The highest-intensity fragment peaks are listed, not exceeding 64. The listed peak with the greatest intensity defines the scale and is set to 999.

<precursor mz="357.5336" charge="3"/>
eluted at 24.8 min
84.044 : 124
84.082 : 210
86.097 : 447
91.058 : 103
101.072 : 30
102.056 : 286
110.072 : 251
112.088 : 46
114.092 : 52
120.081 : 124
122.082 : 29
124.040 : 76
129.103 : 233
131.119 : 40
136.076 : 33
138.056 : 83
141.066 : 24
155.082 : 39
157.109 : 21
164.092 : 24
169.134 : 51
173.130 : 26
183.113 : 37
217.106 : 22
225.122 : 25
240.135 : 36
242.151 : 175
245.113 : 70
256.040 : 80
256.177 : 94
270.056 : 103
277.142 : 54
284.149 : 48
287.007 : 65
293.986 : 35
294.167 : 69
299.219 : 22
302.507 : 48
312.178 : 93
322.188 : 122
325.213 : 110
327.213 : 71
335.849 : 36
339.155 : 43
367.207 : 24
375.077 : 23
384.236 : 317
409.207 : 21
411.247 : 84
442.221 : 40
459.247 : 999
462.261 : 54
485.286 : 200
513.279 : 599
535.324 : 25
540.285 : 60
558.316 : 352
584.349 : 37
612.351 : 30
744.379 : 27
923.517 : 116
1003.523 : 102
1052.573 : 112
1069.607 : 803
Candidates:
1) RVAGEVHRF	0.99
Mods: none
Calculated monoisotopic mass: 1069.5781 Da
Precursor mass error: +0.8 ppm
Share of listed intensity explained: 48%
Source protein: Magnesium transporter MRS2 homolog, mitochondrial (MRS2, Q9HD23)
Order not fixed by the main ion series: R1-V2, R8-F9
Labelled peaks: y3 at 459.247; b5 at 513.279; y4 at 558.316; b4 at 384.236; imm E at 102.056; imm H at 110.072; a5 at 485.286; imm F at 120.081; imm E-H2O at 84.044; y2 at 322.188; b2 at 256.177; b3 at 327.213; imm R-NH3 at 112.088; y3-NH3 at 442.221; a6 at 584.349; b6 at 612.351; y6 at 744.379; b4-NH3 at 367.207; a3 at 299.219

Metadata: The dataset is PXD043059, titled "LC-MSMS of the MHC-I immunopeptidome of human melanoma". Source organism: Homo sapiens. The sample: extract: MHC class I immunoprecipitated peptides. Protease digestion: not performed. Spectrometer: orbitrap.